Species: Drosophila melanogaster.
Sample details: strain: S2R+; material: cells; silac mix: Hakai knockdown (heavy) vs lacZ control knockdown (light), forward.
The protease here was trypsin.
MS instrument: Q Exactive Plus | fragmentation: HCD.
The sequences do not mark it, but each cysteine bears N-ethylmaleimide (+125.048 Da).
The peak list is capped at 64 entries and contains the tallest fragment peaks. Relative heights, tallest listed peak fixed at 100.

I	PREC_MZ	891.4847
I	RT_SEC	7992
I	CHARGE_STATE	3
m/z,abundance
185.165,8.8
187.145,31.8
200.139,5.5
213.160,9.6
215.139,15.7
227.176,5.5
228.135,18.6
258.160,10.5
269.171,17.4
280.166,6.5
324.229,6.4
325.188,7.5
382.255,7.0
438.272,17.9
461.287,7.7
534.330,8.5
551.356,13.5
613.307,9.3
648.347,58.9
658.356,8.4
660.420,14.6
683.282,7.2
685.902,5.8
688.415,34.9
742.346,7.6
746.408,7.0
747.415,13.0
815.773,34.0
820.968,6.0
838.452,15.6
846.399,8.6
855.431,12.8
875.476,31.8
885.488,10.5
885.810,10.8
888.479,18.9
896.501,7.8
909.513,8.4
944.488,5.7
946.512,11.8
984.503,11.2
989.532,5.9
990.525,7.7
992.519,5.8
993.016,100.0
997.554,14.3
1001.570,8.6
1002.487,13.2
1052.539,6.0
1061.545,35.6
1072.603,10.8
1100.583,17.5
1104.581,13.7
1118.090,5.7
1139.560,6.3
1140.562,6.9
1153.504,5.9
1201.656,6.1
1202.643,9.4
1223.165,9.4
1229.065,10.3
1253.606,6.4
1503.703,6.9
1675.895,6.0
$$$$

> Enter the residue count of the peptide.
It contains 24 residues.

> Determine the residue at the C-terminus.
K, lysine.

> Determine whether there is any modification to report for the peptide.
Yes, namely a heavy SILAC label on K24.

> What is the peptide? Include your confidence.
LNPLLHPPDPIVINHFIESGAENK[Label:13C(6)15N(2)]
Estimated confidence: firm, 99%

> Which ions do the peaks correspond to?
185.165 [int. IV-CO] | 200.139 [a(2)] | 213.160 [int. IV] | 227.176 [int. LL] | 228.135 [b(2)] | 269.171 [y(2)] | 324.229 [int. PLL] | 325.188 [b(3)] | 438.272 [b(4)] | 461.287 [int. PLLH] | 534.330 [b(5)-NH3] | 551.356 [b(5)] | 613.307 [y(6)] | 660.420 [a(6)] | 688.415 [b(6)] | 742.346 [y(7)] | 815.773 [y(22)(3+)] | 838.452 [y(15)(2+)] | 855.431 [y(8)] | 885.488 [parent-H2O(3+)] | 885.810 [parent-NH3(3+)] | 909.513 [b(16)(2+)] | 944.488 [y(17)(2+)] | 993.016 [y(18)(2+)] | 997.554 [b(9)] | 1052.539 [y(19)-H2O(2+)] | 1061.545 [y(19)(2+)] | 1118.090 [y(20)(2+)] | 1139.560 [y(10)] | 1140.562 [y(10)+i] | 1202.643 [b(22)(2+)] | 1223.165 [y(22)(2+)] | 1253.606 [y(11)] | 1675.895 [y(15)]